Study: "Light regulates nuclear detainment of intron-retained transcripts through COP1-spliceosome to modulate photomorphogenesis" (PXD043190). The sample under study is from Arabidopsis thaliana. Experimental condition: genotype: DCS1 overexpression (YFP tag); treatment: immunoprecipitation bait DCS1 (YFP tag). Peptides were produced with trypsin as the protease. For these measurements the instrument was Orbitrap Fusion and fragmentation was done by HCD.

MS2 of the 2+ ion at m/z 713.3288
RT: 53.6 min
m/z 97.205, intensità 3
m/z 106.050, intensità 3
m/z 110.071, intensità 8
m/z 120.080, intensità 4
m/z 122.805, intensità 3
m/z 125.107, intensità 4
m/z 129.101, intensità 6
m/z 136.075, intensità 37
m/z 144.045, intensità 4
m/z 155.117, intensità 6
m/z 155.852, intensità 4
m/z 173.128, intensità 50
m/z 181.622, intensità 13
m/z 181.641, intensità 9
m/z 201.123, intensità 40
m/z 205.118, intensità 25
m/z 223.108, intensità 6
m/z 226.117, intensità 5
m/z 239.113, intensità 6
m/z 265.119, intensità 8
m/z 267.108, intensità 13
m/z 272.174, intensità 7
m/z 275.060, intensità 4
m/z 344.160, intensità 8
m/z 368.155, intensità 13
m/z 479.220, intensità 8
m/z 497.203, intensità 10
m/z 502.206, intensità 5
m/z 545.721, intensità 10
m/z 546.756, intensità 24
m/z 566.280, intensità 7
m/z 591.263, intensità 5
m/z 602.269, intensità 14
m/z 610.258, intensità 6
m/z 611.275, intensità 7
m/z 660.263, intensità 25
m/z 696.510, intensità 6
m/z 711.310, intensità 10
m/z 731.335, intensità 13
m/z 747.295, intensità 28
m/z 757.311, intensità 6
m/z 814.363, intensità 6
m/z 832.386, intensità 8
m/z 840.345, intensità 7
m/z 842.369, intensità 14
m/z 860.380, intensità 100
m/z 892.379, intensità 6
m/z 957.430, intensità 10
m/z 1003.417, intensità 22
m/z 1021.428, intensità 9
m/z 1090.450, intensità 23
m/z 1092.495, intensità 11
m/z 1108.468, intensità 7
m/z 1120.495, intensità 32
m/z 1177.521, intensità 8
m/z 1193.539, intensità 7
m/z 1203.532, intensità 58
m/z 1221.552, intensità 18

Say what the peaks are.
106.050 y_1; 205.118 y_2; 566.280 y_5; 832.386 y_7; 201.123 b_2; 731.335 b_6; 860.380 b_7; 957.430 b_8; 479.220 b_8(2+); 1120.495 b_9; 1221.552 b_10; 611.275 b_10(2+); 842.369 b_7-H2O; 1203.532 b_10-H2O; 602.269 b_10-H2O(2+); 173.128 a_2; 1092.495 a_9; 239.113 internal TH; 265.119 internal YT; 267.108 internal HE; 368.155 internal ETH; 497.203 internal ETHE; 110.071 H immonium; 136.075 Y immonium

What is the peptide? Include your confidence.
1. LSYETHEPYTVS 0.99

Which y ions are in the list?
y1, y2, y5 and y7.

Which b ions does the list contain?
b2, b6, b7, b8, b9 and b10.